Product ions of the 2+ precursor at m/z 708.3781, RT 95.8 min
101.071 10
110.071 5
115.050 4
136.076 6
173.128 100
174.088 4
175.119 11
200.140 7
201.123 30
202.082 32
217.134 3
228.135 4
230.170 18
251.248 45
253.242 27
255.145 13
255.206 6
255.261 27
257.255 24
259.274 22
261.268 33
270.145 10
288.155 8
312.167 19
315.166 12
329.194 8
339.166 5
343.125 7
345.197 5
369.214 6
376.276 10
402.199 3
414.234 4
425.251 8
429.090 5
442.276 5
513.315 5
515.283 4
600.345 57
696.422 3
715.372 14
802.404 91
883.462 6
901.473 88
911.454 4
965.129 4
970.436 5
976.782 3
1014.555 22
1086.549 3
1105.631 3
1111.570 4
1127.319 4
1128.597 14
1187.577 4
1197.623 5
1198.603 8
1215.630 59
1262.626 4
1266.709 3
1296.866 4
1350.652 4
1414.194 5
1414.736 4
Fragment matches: 175.119 (y1 +R), 329.194 (y3 +GP), 442.276 (y4 +L), 513.315 (y5 +A), 600.345 (y6 +S), 715.372 (y7 +D), 802.404 (y8 +S), 901.473 (y9 +V), 1014.555 (y10 +L), 1128.597 (y11 +N), 1215.630 (y12 +S), 201.123 (b2 +TV), 288.155 (b3 +S), 402.199 (b4 +N), 515.283 (b5 +L), 255.145 (y2-NH3), 312.167 (y3-NH3), 425.251 (y4-NH3), 883.462 (y9-H2O), 1111.570 (y11-NH3), 1197.623 (y12-H2O), 1198.603 (y12-NH3), 270.145 (b3-H2O), 173.128 (a2), 174.088 (int SN-CO), 200.140 (int NL-CO), 202.082 (int SN), 228.135 (int NL), 315.166 (int SNL), 414.234 (int VSNL)
Putative IDs:
1) TVSNLVSDSALGPR (confidence 99%)
Chemical formula: C59H102N18O22
Theoretical neutral mass: 1414.7416 Da
Matched intensity: 67%
Bonds covered: 11 of 13
Protein's organism: Mytilus galloprovincialis
Precursor neutral mass: 1414.742 Da
Order taken from the database: T1-V2, G12-P13

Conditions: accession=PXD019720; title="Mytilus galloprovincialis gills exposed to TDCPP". Organism(s): Mytilus galloprovincialis. Conditions of this sample: run type: fraction series; material: gills; mixed conditions: control, solvent control (acetone) and TDCPP 10 µg/L at 7 and 28 days; extract: high pH reversed-phase peptide fraction; fraction: fraction 2. Peptides were generated by digestion with trypsin. For these measurements the instrument was LTQ Orbitrap Elite.